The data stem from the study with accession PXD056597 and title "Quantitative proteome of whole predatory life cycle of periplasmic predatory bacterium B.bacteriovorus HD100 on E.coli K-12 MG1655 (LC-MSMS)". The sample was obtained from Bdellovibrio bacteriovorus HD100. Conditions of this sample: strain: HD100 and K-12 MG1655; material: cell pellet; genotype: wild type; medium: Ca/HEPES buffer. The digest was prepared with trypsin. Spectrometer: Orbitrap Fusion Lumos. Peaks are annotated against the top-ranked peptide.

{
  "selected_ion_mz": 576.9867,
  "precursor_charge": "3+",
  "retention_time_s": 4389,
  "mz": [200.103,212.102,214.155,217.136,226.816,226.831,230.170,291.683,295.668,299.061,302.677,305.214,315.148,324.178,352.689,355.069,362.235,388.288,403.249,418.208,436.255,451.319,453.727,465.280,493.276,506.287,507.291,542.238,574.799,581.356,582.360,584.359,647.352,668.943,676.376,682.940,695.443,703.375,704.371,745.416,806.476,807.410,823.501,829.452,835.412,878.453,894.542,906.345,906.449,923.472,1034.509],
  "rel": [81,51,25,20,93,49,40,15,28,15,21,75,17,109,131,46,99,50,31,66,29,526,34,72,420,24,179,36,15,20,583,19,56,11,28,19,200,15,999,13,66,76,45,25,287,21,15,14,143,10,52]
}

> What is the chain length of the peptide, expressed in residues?
Number of residues: 11.

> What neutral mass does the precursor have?
Evaluating 3 × (m/z − 1.00728) gives 1727.938 Da.

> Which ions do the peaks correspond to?
y1 at 451.319 | y2 at 582.360 | y2++ at 291.683 | y3 at 695.443 | y4 at 823.501 | y5 at 894.542 | b1 at 362.235 | b2 at 493.276 | b4 at 647.352 | b5 at 704.371 | b6 at 835.412 | b7 at 906.449 | b8 at 1034.509 | y4-NH3 at 806.476 | a2 at 465.280 | a5 at 676.376 | a7 at 878.453 | internal AQ at 200.103 | internal PGG at 212.102 | internal PGGMAQ at 542.238 | tag ion at 305.214

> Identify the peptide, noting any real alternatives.
[+304.2071]-GMPGGMAQLMK[+304.2071]
Reliability: firm

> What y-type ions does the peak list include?
y1, y2, y3, y4 and y5.

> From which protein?
Nucleoid-associated protein Bd3732 (Bd3732, Q6MH31), residues 3 to 13.

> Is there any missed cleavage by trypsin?
None were missed.

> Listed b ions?
b1, b2, b4, b5, b6, b7 and b8.